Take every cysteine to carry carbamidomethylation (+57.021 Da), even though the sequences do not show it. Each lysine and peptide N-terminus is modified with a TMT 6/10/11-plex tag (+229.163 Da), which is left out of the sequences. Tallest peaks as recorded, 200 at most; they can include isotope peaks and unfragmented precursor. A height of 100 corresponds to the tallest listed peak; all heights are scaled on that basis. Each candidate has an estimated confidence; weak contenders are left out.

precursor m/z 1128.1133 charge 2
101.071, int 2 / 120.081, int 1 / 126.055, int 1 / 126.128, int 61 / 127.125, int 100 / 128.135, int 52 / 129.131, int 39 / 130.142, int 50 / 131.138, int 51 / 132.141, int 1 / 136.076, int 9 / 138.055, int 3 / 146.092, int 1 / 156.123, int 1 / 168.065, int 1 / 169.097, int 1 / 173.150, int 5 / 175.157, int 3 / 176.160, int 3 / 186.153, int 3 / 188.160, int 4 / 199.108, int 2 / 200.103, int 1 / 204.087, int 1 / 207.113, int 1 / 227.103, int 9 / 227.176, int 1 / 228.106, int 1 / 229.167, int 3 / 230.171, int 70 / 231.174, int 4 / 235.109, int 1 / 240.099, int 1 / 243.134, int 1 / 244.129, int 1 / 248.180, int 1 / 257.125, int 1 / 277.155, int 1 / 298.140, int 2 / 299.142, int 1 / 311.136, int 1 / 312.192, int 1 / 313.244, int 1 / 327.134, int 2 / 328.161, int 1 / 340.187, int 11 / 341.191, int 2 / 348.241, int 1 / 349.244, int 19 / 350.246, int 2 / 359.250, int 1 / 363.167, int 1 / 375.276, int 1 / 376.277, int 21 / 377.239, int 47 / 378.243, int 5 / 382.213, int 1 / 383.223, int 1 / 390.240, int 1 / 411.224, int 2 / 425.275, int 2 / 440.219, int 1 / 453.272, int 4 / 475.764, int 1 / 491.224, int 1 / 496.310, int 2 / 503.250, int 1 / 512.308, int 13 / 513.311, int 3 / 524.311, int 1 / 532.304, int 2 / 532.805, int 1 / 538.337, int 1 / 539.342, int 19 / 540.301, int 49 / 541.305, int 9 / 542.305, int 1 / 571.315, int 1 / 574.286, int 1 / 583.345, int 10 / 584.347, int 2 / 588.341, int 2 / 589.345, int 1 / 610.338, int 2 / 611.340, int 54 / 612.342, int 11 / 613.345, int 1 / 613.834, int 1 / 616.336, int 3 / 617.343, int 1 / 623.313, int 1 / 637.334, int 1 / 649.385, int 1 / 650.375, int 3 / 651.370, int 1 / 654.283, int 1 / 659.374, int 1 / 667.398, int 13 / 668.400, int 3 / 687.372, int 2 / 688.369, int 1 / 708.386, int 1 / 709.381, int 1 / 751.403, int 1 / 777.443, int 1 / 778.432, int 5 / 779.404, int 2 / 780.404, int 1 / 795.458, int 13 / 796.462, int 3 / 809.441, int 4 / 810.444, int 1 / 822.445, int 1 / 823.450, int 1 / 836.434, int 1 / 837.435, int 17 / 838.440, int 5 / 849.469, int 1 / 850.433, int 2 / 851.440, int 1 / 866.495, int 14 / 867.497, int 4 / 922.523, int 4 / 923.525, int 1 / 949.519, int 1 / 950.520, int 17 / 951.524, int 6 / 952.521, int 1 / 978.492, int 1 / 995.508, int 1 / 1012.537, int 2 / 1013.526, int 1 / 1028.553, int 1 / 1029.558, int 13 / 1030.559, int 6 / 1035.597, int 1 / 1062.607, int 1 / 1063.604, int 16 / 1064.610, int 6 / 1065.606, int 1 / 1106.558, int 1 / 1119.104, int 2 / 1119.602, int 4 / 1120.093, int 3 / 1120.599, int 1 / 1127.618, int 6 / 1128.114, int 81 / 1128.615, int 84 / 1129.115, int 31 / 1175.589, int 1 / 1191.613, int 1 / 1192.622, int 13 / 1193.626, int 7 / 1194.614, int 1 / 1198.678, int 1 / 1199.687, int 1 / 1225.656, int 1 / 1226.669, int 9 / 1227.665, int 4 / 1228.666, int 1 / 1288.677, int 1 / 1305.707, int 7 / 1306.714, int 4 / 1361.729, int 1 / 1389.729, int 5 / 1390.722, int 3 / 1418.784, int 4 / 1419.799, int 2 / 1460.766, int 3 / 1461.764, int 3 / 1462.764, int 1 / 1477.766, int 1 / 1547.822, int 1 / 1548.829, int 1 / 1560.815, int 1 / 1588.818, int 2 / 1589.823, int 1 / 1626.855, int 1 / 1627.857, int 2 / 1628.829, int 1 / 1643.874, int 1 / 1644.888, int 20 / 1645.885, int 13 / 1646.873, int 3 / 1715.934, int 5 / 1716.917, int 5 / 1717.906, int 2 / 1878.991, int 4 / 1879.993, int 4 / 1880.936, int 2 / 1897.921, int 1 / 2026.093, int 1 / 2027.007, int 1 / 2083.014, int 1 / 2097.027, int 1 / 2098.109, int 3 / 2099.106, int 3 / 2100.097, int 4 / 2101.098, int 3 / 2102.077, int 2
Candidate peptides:
#1 FYAPELLYYAQQYK (prob. 99%)
PTMs: only the fixed ones
Molecular formula: C105[13C]8H161N19[15N]2O27
Calculated monoisotopic mass: 2254.2080 Da
Explained intensity: 91%
Bond coverage: 13 of 13
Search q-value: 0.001
Precursor neutral mass: 2254.212 Da
Assignments:
376.277  y1+
539.342  y2+
667.398  y3+
795.458  y4+
866.495  y5+
1029.558  y6+
1192.622  y7+
1305.707  y8+
1418.784  y9+
1547.822  y10+
1644.888  y11+
1715.934  y12+
1878.991  y13+
377.239  b1+
540.301  b2+
611.340  b3+
708.386  b4+
837.435  b5+
950.520  b6+
1063.604  b7+
1226.669  b8+
1389.729  b9+
1460.766  b10+
1588.818  b11+
359.250  y1-NH3+
649.385  y3-H2O+
650.375  y3-NH3+
777.443  y4-H2O+
778.432  y4-NH3+
849.469  y5-NH3+
1012.537  y6-NH3+
1175.589  y7-NH3+
1288.677  y8-NH3+
1627.857  y11-NH3+
349.244  a1+
512.308  a2+
583.345  a3+
809.441  a5+
922.523  a6+
1198.678  a8+
1361.729  a9+
1119.104  precursor-H2O++
1119.602  precursor-NH3++
1128.114  precursor++
169.097  int AP
199.108  int PE-CO
200.103  int AQ
207.113  int YA-CO
227.103  int PE
227.176  int LL
235.109  int YA
243.134  int EL
257.125  int QQ
277.155  int LY
298.140  int APE
299.142  int YY-CO
327.134  int YY
328.161  int AQQ
340.187  int PEL
363.167  int YAQ
390.240  int LLY
411.224  int APEL
440.219  int LYY
453.272  int PELL
491.224  int YAQQ
616.336  int PELLY
101.071  immonium Q
120.081  immonium F
136.076  immonium Y
230.171  whole tag
126.128  reporter
127.125  reporter
128.135  reporter
129.131  reporter
130.142  reporter
131.138  reporter
132.141  reporter isotope
228.106  int PE isotope
231.174  whole tag isotope
341.191  int PEL isotope
350.246  a1+ isotope
378.243  b1+ isotope
513.311  a2+ isotope
541.305  b2+ isotope
542.305  b2+ 2nd isotope
584.347  a3+ isotope
612.342  b3+ isotope
613.345  b3+ 2nd isotope
617.343  int PELLY isotope
668.400  y3+ isotope
796.462  y4+ isotope
810.444  a5+ isotope
838.440  b5+ isotope
867.497  y5+ isotope
923.525  a6+ isotope
951.524  b6+ isotope
952.521  b6+ 2nd isotope
1030.559  y6+ isotope
1064.610  b7+ isotope
1065.606  b7+ 2nd isotope
1128.615  precursor++ isotope
1129.115  precursor++ 2nd isotope
1193.626  y7+ isotope
1199.687  a8+ isotope
1227.665  b8+ isotope
1228.666  b8+ 2nd isotope
1306.714  y8+ isotope
1390.722  b9+ isotope
1461.764  b10+ isotope
1462.764  b10+ 2nd isotope
1548.829  y10+ isotope
1589.823  b11+ isotope
1645.885  y11+ isotope
1879.993  y13+ isotope

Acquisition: The origin of the sample is Canis lupus. Peptides were generated by digestion with trypsin. Instrument used: Q Exactive.